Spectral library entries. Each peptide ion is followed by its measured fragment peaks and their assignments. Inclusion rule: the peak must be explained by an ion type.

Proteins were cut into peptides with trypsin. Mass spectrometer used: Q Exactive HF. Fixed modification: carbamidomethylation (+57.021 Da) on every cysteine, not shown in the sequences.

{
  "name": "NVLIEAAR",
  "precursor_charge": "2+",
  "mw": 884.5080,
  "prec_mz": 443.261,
  "peak_list": [[158.093, 60, "y1-17"], [175.119, 179, "y1"], [186.124, 1000, "a2"], [199.180, 65, "LI-28 internal"], [214.118, 185, "b2"], [227.177, 31, "LI internal"], [229.129, 49, "y2-17"], [246.155, 18, "y2"], [300.167, 36, "y3-17"], [317.192, 149, "y3"], [327.202, 29, "b3"], [446.235, 205, "y4"], [559.319, 396, "y5"], [672.404, 869, "y6"]]
}
Posterior probability: 99%

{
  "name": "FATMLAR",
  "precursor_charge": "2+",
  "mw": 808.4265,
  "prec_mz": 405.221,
  "peak_list": [[120.081, 1000, "imm(F)"], [175.120, 175, "y1"], [191.117, 245, "a2"], [233.096, 85, "TM internal"], [359.238, 124, "y3"], [490.277, 125, "y4"], [591.329, 357, "y5"], [662.358, 177, "y6"]]
}
Posterior probability: 99%

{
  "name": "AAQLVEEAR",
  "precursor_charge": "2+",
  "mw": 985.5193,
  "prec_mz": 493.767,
  "peak_list": [[115.087, 418, "a2"], [143.081, 402, "b2"], [158.093, 78, "y1-17"], [175.118, 255, "y1"], [200.102, 126, "AQ internal"], [243.146, 47, "a3"], [246.156, 515, "y2"], [271.140, 447, "b3"], [375.199, 275, "y3"], [384.226, 47, "b4"], [413.725, 342, "y7-18^2+"], [486.232, 83, "y4-18"], [487.213, 72, "y4-17"], [504.240, 616, "y4"], [603.309, 1000, "y5"], [698.379, 28, "y6-18"], [716.392, 854, "y6"], [827.423, 254, "y7-17"], [844.445, 162, "y7"]]
}
Posterior probability: 99%

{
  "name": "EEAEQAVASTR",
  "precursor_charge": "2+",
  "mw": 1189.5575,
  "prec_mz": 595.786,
  "peak_list": [[175.117, 530, "y1"], [259.091, 681, "b2"], [363.200, 345, "y3"], [434.234, 976, "y4"], [533.302, 1000, "y5"], [604.344, 780, "y6"], [732.399, 855, "y7"]]
}
Posterior probability: 99%

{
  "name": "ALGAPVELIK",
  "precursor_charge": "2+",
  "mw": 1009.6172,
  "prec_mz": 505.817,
  "peak_list": [[147.113, 116, "y1"], [157.134, 1000, "a2"], [169.134, 99, "PV-28 internal"], [171.113, 56, "LG internal"], [185.129, 341, "b2"], [197.128, 96, "PV internal"], [242.150, 479, "b3"], [260.197, 60, "y2"], [326.171, 360, "PVE internal"], [349.727, 80, "y6^2+"], [373.279, 67, "y3"], [439.255, 382, "PVEL internal"], [502.325, 82, "y4"], [552.342, 31, "PVELI internal"], [601.392, 32, "y5"], [698.445, 382, "y6"], [826.503, 346, "y8"]]
}
Posterior probability: 99%